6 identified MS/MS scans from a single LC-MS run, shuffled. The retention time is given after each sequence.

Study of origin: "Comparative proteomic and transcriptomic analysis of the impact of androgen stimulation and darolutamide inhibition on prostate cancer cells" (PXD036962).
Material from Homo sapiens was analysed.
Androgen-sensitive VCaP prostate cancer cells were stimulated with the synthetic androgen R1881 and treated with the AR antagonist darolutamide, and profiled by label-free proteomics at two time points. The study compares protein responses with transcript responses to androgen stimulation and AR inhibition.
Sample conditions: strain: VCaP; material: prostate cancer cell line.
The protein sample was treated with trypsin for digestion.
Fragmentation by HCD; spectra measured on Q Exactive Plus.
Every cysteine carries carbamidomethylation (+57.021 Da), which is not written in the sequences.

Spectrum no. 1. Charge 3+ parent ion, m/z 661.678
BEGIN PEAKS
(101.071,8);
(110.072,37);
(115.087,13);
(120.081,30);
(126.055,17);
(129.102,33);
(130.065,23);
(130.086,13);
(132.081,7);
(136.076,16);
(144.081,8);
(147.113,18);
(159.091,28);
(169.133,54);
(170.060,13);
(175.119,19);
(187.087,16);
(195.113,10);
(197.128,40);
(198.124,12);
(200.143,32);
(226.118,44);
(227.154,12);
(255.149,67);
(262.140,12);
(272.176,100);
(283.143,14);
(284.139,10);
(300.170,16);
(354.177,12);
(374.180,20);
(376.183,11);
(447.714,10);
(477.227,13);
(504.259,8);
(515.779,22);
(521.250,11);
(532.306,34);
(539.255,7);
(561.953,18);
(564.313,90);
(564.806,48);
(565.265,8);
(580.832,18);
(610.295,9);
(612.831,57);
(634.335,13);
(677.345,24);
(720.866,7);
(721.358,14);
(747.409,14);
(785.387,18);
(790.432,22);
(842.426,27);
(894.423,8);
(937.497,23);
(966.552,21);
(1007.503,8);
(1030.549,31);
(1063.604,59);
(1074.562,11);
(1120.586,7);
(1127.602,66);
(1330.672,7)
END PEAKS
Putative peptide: WLPQQNAAHFLLSTNDK
Estimated probability: 99%
Annotated peaks: 147.113 (y1), 262.140 (y2), 376.183 (y3), 477.227 (y4), 677.345 (y6), 790.432 (y7), 937.497 (y8), 1074.562 (y9), 1330.672 (y12), 842.426 (y15^2+), 561.953 (y15^3+), 300.170 (b2), 129.102 (y1-H2O), 130.086 (y1-NH3), 720.866 (y13-H2O^2+), 721.358 (y13-NH3^2+), 785.387 (y14-NH3^2+), 272.176 (a2), 354.177 (int. PQQ), 539.255 (int. PQQNA), 610.295 (int. PQQNAA), 101.071 (immonium Q), 110.072 (immonium H), 120.081 (immonium F), 159.091 (immonium W)
Likely also present: VPPPWLIAM(ox)QR (2+, m/z 662.37): 175.119 (y1), 197.128 (b2), 521.250 (y4), 634.335 (y5), 1030.549 (y8), 1127.602 (y9)
Recorded at 67.4 min

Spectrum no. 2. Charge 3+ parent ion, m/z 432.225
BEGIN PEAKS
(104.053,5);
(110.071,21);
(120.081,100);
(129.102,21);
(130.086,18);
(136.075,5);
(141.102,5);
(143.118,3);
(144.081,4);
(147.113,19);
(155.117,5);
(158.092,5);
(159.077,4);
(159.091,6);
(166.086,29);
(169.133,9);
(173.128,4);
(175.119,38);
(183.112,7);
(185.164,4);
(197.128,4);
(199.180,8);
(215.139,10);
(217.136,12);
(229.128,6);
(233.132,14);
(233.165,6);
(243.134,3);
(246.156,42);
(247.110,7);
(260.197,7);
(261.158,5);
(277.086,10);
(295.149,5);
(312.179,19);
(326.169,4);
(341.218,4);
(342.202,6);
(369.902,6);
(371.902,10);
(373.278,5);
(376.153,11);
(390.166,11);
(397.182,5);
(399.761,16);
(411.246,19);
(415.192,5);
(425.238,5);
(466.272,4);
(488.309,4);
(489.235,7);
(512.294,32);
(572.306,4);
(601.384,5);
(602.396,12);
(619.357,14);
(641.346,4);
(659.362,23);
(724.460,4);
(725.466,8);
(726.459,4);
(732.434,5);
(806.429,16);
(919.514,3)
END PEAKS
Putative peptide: VM(ox)ELFFTVHR
Estimated probability: 99%
Annotated peaks: 175.119 (y1), 312.179 (y2), 411.246 (y3), 512.294 (y4), 659.362 (y5), 806.429 (y6), 919.514 (y7), 247.110 (b2), 376.153 (b3), 489.235 (b4), 158.092 (y1-NH3), 295.149 (y2-NH3), 641.346 (y5-H2O), 183.112 (b2-CH4SO), 425.238 (b4-CH4SO), 572.306 (b5-CH4SO), 215.139 (int. EL-CO), 233.165 (int. LF-CO), 243.134 (int. EL), 261.158 (int. LF), 277.086 (int. M(ox)E), 390.166 (int. M(ox)EL), 104.053 (immonium M), 110.071 (immonium H), 120.081 (immonium F)
Recorded at 72.3 min

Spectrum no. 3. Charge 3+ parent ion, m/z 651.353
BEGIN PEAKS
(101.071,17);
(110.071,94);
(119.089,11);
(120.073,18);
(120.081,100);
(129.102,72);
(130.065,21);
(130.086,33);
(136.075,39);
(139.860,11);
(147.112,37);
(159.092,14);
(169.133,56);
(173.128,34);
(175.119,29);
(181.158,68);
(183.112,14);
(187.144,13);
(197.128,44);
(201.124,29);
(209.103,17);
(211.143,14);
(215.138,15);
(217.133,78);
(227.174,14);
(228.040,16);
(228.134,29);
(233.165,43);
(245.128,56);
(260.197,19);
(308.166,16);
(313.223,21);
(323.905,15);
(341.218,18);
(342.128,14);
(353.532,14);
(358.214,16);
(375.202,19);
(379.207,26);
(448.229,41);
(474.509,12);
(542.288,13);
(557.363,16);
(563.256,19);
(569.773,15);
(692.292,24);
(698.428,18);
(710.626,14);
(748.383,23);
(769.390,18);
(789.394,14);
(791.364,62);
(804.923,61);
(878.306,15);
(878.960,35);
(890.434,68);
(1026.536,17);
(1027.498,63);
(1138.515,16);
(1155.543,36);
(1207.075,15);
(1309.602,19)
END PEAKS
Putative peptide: VPFLGGLIQHVVEDSWR
Estimated probability: 99%
Annotated peaks: 175.119 (y1), 448.229 (y3), 563.256 (y4), 692.292 (y5), 791.364 (y6), 890.434 (y7), 1027.498 (y8), 1155.543 (y9), 748.383 (y13^2+), 804.923 (y14^2+), 197.128 (b2), 1138.515 (y9-NH3), 569.773 (y9-NH3^2+), 169.133 (a2), 217.133 (int. PF-CO), 227.174 (int. LI), 228.134 (int. LGG), 245.128 (int. PF), 341.218 (int. LGGL), 358.214 (int. PFL), 375.202 (int. FLGG), 379.207 (int. IQH), 101.071 (immonium Q), 110.071 (immonium H), 120.081 (immonium F), 159.092 (immonium W)
Recorded at 103.0 min

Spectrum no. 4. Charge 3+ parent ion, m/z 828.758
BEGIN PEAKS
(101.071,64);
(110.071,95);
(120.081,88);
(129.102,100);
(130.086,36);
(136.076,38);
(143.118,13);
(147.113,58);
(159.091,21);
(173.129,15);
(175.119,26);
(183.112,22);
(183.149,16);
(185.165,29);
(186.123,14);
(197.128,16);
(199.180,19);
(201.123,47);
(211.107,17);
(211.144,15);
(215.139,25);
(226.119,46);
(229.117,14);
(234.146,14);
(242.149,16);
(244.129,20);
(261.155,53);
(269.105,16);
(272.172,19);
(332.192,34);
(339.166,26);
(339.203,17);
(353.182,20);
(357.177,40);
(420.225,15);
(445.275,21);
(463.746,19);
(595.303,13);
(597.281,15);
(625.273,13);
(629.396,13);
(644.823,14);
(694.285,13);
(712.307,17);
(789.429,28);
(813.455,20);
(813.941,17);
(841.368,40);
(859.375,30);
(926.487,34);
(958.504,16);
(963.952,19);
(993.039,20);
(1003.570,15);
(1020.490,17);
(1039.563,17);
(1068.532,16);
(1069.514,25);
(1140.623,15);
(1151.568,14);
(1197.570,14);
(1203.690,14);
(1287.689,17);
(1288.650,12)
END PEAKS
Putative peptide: EVQMHSFPLQFTLHCALLANK
Estimated probability: 99%
Annotated peaks: 147.113 (y1), 261.155 (y2), 332.192 (y3), 445.275 (y4), 629.396 (y6), 789.429 (y7), 926.487 (y8), 463.746 (y8^2+), 1039.563 (y9), 1140.623 (y10), 1287.689 (y11), 813.455 (y14^2+), 229.117 (b2), 357.177 (b3), 625.273 (b5), 712.307 (b6), 859.375 (b7), 1069.514 (b9), 1197.570 (b10), 963.952 (b16^2+), 1020.490 (b17^2+), 129.102 (y1-H2O), 130.086 (y1-NH3), 244.129 (y2-NH3), 211.107 (b2-H2O), 339.166 (b3-H2O), 841.368 (b7-H2O), 1068.532 (b18-NH3^2+), 201.123 (a2), 597.281 (a5), 183.149 (int. PL-CO), 197.128 (int. TL-H2O), 211.144 (int. PL), 215.139 (int. TL), 242.149 (int. LQ), 269.105 (int. MH), 339.203 (int. PLQ), 101.071 (immonium Q), 110.071 (immonium H), 120.081 (immonium F)
Recorded at 77.7 min

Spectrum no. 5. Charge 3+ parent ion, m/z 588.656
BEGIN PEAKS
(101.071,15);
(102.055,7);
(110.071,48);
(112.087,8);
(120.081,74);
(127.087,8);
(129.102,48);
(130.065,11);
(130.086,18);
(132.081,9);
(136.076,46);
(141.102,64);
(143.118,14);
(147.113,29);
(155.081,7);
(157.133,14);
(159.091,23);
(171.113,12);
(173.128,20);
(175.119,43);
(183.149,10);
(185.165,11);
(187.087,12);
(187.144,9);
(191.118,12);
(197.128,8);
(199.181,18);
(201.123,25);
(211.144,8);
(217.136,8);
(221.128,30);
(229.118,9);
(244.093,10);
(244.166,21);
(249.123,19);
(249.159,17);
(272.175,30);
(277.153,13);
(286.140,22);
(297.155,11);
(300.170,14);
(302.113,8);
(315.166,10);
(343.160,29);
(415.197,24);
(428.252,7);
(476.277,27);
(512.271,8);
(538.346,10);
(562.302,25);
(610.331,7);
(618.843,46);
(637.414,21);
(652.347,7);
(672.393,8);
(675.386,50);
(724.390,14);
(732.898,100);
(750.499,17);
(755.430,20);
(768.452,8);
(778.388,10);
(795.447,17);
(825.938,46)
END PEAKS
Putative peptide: IWDILGDRPSLVHSR
Estimated probability: 99%
Annotated peaks: 175.119 (y1), 795.447 (y7), 476.277 (y8^2+), 562.302 (y10^2+), 618.843 (y11^2+), 675.386 (y12^2+), 732.898 (y13^2+), 825.938 (y14^2+), 300.170 (b2), 415.197 (b3), 610.331 (y11-NH3^2+), 724.390 (y13-NH3^2+), 272.175 (a2), 286.140 (int. LGD), 110.071 (immonium H), 112.087 (immonium R-NH3), 159.091 (immonium W)
Likely also present: ISNLIVLHLR (2+, m/z 589.38): 201.123 (b2), 315.166 (b3), 428.252 (b4), 538.346 (y4), 637.414 (y5), 750.499 (y6)
Recorded at 66.3 min

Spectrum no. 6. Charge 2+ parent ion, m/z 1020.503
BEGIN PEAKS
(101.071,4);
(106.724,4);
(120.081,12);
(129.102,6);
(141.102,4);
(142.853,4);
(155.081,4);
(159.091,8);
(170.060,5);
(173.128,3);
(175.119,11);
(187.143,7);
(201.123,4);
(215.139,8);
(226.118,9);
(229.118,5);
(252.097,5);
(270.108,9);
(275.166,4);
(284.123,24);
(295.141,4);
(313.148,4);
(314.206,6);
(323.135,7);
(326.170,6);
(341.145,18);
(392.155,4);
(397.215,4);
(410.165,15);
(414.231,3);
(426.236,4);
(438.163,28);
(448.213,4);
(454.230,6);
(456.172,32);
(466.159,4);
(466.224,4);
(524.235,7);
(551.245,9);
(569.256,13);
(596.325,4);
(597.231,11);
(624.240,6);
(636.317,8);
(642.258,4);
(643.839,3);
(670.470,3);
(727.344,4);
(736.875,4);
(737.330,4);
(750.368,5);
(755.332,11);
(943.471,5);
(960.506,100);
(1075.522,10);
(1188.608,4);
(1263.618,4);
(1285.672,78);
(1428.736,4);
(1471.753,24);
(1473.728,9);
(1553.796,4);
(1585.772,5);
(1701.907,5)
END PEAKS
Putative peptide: DGPADIWPLDPLNGAWFR
Estimated probability: 99%
Annotated peaks: 175.119 (y1), 636.317 (y5), 750.368 (y6), 960.506 (y8), 1075.522 (y9), 1188.608 (y10), 1285.672 (y11), 1471.753 (y12), 270.108 (b3), 341.145 (b4), 456.172 (b5), 569.256 (b6), 755.332 (b7), 943.471 (y8-NH3), 252.097 (b3-H2O), 323.135 (b4-H2O), 438.163 (b5-H2O), 551.245 (b6-H2O), 737.330 (b7-H2O), 313.148 (a4), 727.344 (a7), 155.081 (int. GP), 201.123 (int. DI-CO), 226.118 (int. GPA), 229.118 (int. DI), 284.123 (int. PAD), 326.170 (int. PLD), 120.081 (immonium F), 159.091 (immonium W)
Recorded at 108.5 min